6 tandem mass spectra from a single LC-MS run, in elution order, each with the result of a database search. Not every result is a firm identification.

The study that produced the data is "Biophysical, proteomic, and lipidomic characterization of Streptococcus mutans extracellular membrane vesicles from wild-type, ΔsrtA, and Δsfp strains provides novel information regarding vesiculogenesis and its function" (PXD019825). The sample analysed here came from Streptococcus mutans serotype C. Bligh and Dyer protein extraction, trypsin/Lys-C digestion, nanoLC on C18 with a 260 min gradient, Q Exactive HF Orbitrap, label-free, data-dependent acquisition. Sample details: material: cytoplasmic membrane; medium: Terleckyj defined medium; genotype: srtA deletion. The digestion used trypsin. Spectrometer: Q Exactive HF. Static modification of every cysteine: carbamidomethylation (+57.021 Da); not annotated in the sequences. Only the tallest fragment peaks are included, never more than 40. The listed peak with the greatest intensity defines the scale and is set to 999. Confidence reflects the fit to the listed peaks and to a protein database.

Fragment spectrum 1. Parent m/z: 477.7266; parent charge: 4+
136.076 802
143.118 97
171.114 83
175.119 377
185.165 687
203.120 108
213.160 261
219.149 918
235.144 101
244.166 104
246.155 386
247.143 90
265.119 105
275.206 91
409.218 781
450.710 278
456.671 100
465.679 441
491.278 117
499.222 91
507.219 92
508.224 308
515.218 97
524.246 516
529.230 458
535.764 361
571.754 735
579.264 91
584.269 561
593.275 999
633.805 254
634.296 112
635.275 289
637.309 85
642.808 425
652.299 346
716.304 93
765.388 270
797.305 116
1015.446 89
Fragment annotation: -
Best hit: none found

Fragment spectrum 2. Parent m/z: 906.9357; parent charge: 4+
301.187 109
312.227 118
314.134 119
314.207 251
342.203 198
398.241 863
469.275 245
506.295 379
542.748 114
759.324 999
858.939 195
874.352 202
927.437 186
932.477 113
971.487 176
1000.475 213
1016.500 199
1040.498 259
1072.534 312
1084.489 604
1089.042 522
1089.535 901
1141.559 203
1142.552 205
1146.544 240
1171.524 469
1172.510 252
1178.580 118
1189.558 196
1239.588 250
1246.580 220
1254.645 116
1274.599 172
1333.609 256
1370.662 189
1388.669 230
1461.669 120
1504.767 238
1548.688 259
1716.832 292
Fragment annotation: -
Best hit: unidentified

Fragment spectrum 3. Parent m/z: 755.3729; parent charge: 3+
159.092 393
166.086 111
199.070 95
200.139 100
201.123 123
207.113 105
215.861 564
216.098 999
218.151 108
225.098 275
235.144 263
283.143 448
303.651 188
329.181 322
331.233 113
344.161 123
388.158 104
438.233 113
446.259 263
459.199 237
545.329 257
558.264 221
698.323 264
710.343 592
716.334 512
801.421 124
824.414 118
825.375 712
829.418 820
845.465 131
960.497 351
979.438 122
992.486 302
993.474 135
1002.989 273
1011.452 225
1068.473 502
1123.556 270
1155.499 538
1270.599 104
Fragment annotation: -
Best hit: unidentified
Seems to contain ions of: SHYAVTGLYFYDNSVVDIAK, charge 3, m/z 754.71; its peaks: y(2) 218.151, b(2) 225.098, y(3) 331.233, b(3) 388.158, y(4) 446.259, b(4) 459.199, y(5) 545.329, b(5) 558.264, b(7) 716.334, b(8) 829.418, y(9) 960.497, b(9) 992.486, y(10) 1123.556

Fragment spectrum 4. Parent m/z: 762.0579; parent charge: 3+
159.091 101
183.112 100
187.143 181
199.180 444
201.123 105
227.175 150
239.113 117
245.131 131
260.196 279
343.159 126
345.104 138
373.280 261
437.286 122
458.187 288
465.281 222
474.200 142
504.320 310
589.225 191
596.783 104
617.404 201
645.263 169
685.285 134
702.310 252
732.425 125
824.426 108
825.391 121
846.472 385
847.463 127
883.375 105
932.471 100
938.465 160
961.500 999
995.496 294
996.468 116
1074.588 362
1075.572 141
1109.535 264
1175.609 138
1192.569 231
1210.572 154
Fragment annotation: -
Best hit: not identified

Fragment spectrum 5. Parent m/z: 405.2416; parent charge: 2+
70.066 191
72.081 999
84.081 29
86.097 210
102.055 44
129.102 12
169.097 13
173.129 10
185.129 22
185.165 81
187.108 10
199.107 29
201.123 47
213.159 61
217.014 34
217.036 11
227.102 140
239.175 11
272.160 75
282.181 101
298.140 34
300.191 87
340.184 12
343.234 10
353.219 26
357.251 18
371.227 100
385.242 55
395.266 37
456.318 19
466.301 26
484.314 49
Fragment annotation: -
Best hit: none found

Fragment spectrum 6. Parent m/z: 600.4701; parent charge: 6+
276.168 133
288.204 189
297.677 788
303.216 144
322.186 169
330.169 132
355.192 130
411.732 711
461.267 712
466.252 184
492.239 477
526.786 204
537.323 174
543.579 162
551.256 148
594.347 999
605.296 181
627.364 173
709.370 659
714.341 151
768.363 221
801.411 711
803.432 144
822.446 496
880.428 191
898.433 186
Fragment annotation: -
Best hit: no confident match
Seems to contain ions of: ALHDNFSIKEGLMTTIHAYTGDQMVLDGPHRK, charge 6, m/z 600.14; its peaks: y(2) 303.216, b(3) 322.186, y(4) 537.323, b(5) 551.256, y(5) 594.347, y(6) 709.370